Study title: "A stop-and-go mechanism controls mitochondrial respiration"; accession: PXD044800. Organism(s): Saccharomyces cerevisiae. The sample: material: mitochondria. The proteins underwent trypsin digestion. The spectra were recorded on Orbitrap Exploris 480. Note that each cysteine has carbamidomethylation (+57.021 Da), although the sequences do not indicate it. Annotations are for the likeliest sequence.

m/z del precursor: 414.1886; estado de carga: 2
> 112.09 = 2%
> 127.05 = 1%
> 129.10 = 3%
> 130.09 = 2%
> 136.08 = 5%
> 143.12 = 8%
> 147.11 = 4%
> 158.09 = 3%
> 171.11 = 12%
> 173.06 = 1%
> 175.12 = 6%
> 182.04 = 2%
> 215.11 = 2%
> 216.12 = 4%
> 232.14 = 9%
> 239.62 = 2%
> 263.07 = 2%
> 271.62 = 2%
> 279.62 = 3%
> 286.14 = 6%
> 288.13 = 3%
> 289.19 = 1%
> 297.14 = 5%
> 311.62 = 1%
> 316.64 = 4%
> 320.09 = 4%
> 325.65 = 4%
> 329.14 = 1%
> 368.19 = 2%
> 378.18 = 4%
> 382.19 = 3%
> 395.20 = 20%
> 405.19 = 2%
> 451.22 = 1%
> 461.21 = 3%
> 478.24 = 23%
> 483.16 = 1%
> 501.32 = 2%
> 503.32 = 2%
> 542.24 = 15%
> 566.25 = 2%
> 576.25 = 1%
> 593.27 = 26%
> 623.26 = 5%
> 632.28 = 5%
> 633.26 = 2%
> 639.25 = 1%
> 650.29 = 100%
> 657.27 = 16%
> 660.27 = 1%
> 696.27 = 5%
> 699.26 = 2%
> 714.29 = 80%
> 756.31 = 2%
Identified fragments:
mz,ion
175.12,y1
232.14,y2
395.20,y3
542.24,y4
271.62,y4^2
657.27,y5
329.14,y5^2
714.29,y6
171.11,b2
286.14,b3
158.09,y1-NH3
215.11,y2-NH3
378.18,y3-NH3
478.24,y4-CH4SO
239.62,y4-CH4SO^2
593.27,y5-CH4SO
639.25,y5-H2O
297.14,y5-CH4SO^2
650.29,y6-CH4SO
696.27,y6-H2O
143.12,a2
382.19,p-CH4SO^2
405.19,p-H2O^2
173.06,internal GD
263.07,internal DM[+15.9949]
320.09,internal GDM[+15.9949]
483.16,internal GDM[+15.9949]Y
112.09,Imm-R-NH3
136.08,Imm-Y
Call: LGDM[+15.9949]YGR
Match confidence: 99%
PTMs: oxidation on M4 | Bonds covered: 6 of 6 | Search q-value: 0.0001 | Precursor neutral mass: 826.363 Da | Stretches of unproven order: none